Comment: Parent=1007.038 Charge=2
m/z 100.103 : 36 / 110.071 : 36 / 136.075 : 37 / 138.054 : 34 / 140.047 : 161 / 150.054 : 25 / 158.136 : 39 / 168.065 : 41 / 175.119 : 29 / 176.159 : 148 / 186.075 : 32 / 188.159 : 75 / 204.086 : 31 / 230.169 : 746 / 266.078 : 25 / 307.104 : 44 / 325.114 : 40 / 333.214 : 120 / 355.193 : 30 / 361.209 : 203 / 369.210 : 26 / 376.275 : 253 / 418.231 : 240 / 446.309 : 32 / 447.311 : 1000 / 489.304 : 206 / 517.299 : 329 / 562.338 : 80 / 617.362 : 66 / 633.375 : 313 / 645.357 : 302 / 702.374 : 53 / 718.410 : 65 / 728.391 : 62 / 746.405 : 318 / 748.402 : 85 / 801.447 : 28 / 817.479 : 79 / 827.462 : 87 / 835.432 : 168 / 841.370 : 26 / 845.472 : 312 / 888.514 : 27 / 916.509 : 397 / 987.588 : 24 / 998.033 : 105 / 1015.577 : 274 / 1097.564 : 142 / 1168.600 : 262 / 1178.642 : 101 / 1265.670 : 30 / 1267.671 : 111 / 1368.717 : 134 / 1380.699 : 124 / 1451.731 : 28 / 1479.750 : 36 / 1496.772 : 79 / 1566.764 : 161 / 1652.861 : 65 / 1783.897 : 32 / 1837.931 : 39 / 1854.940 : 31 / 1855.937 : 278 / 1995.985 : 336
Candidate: [+229.1629]-MGVQTVAVYSDADAK[+229.1629]
Posterior probability: 0.99
Formula: C82[13C]8H147N19[15N]2O28S; Intensity explained: 81%; Cleavages seen: 14 of 14; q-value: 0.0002; Protein match: Uncharacterized protein (NEMVEDRAFT_v1g11026, A7SM69); Location: 23-37; Observed mass: 2012.061 Da
Annotation:
m/z 100.103 : 36 ? / 110.071 : 36 ? / 136.075 : 37 immonium Y / 138.054 : 34 ? / 140.047 : 161 ? / 150.054 : 25 ? / 158.136 : 39 ? / 168.065 : 41 ? / 175.119 : 29 ? / 176.159 : 148 ? / 186.075 : 32 ? / 188.159 : 75 ? / 204.086 : 31 ? / 230.169 : 746 whole tag / 266.078 : 25 ? / 307.104 : 44 ? / 325.114 : 40 ? / 333.214 : 120 a1 / 355.193 : 30 ? / 361.209 : 203 b1 / 369.210 : 26 ? / 376.275 : 253 y1 / 418.231 : 240 b2 / 446.309 : 32 ? / 447.311 : 1000 y2 / 489.304 : 206 a3 / 517.299 : 329 b3 / 562.338 : 80 y3 / 617.362 : 66 a4 / 633.375 : 313 y4 / 645.357 : 302 b4 / 702.374 : 53 ? / 718.410 : 65 a5 / 728.391 : 62 b5-H2O / 746.405 : 318 b5 / 748.402 : 85 y5 / 801.447 : 28 ? / 817.479 : 79 a6 / 827.462 : 87 b6-H2O / 835.432 : 168 y6 / 841.370 : 26 ? / 845.472 : 312 b6 / 888.514 : 27 a7 / 916.509 : 397 b7 / 987.588 : 24 a8 / 998.033 : 105 precursor-H2O++ / 1015.577 : 274 b8 / 1097.564 : 142 y8 / 1168.600 : 262 y9 / 1178.642 : 101 b9 / 1265.670 : 30 b10 / 1267.671 : 111 y10 / 1368.717 : 134 y11 / 1380.699 : 124 b11 / 1451.731 : 28 b12 / 1479.750 : 36 y12-NH3 / 1496.772 : 79 y12 / 1566.764 : 161 b13 / 1652.861 : 65 y14 / 1783.897 : 32 ? / 1837.931 : 39 ? / 1854.940 : 31 ? / 1855.937 : 278 ? / 1995.985 : 336 ?

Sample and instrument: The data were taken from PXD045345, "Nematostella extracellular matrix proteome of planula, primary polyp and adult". The sample was sourced from Nematostella vectensis. Recorded for this sample: material: decellularized mesoglea (extracellular matrix). The protease here was trypsin. Which instrument? Q Exactive.